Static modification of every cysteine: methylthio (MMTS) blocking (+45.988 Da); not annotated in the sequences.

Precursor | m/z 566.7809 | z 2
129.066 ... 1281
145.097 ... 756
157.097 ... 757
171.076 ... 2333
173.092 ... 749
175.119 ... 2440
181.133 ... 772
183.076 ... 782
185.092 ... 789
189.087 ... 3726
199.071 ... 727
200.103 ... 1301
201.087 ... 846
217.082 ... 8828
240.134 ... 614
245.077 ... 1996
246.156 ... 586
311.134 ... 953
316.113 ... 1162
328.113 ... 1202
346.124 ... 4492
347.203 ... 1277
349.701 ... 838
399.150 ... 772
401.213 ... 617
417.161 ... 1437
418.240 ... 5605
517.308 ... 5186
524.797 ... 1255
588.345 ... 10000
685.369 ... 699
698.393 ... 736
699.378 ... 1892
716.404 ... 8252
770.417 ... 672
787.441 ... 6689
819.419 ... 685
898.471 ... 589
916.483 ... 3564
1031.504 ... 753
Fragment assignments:
145.097  AT-CO internal
173.092  AT internal
175.119  y1+
183.076  EA-H2O internal
189.087  a2+
199.071  b2-H2O+
200.103  AQ internal
201.087  EA internal
217.082  b2+
245.077  DE internal
246.156  y2+
316.113  DEA internal
328.113  b3-H2O+
346.124  b3+
347.203  y3+
349.701  y7-H2O++
399.150  b4-H2O+
401.213  y4-NH3+
417.161  b4+
418.240  y4+
517.308  y5+
588.345  y6+
698.393  y7-H2O+
699.378  y7-NH3+
716.404  y7+
770.417  y8-NH3+
787.441  y8+
898.471  y9-H2O+
916.483  y9+
1031.504  y10+
Rank 1: TDEAQAVATAR, probability 99%
PTMs: none
Calculated monoisotopic mass: 1131.5520 Da
Share of listed intensity explained: 89%
Bonds covered: 10 of 10
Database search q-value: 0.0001

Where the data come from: Organism(s): Marchantia polymorpha. The digestion used trypsin. Instrument = Orbitrap Exploris 480; fragmentation = HCD.